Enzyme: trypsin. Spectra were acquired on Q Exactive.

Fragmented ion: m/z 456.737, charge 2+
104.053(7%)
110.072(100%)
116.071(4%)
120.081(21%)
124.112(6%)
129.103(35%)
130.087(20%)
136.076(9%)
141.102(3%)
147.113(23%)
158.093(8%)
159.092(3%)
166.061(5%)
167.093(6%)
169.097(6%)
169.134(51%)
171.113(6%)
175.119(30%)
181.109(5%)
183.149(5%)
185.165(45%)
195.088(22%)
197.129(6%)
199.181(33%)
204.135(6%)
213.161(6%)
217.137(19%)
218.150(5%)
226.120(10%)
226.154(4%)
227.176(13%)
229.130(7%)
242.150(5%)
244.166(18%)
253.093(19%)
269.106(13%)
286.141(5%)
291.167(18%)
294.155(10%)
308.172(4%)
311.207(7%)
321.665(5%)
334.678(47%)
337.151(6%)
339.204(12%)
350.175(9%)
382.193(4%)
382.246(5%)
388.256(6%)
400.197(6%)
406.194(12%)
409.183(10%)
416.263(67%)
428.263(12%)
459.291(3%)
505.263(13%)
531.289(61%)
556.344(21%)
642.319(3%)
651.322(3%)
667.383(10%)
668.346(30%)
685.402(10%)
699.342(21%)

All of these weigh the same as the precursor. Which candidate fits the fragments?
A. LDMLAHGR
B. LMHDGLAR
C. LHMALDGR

LMHDGLAR, option B.

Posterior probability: 0.99
Fragment annotation: 110.072 (imm H), 416.263 (y4), 531.289 (y5), 334.678 (y6^2+), 668.346 (y6), 175.119 (y1), 217.137 (a2), 158.093 (y1-NH3), 229.130 (y2-NH3), 104.053 (imm M), 400.197 (y7^2+), 286.141 (internal-DGL), 242.150 (internal-GLA), 382.193 (b3), 651.322 (y6-NH3)